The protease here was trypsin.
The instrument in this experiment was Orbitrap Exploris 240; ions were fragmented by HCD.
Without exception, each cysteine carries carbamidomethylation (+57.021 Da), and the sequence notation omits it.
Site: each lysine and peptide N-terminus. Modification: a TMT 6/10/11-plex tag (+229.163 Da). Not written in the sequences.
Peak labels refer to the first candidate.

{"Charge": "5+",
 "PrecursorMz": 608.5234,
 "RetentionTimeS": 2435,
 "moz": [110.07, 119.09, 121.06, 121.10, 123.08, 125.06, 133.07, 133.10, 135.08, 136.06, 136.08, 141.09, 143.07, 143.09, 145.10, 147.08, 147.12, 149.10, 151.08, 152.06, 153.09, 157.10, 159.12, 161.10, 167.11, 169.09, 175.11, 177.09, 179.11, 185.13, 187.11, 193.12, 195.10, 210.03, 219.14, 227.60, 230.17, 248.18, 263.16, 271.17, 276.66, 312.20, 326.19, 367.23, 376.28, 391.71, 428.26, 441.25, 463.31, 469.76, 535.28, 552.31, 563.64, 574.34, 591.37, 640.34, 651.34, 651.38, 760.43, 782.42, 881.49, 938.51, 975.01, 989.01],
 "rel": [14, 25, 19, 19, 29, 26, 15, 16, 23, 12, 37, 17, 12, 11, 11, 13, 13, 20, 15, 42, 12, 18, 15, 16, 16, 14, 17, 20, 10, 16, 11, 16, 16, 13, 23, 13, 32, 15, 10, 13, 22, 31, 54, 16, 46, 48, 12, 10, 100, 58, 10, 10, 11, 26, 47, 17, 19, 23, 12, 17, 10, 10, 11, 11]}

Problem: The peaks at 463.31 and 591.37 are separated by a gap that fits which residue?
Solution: The spacing comes out at 128.06. That corresponds to glutamine (Q), residue mass 128.06.

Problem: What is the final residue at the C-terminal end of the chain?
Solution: Lysine [K].

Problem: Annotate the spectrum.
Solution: 376.28 = y1, 463.31 = y2, 591.37 = y3, 367.23 = b1, 552.31 = b3, 276.66 = b3++, 651.38 = b4, 326.19 = b4++, 782.42 = b5, 391.71 = b5++, 881.49 = b6, 441.25 = b6++, 938.51 = b7, 469.76 = b7++, 535.28 = b8++, 989.01 = b14++, 574.34 = y3-NH3, 110.07 = imm. H, 136.08 = imm. Y, 230.17 = tag ion

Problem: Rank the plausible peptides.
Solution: HQGVMVGMGQKDSYVGDEAQSK
Conf.: 0.99

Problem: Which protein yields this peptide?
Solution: Actin, cytoplasmic 2 (Actg1, P63260), residues 40 to 61; it is shared, with other genes numbering 6.

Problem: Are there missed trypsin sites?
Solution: Cleavage did not occur after K11; the total is 1.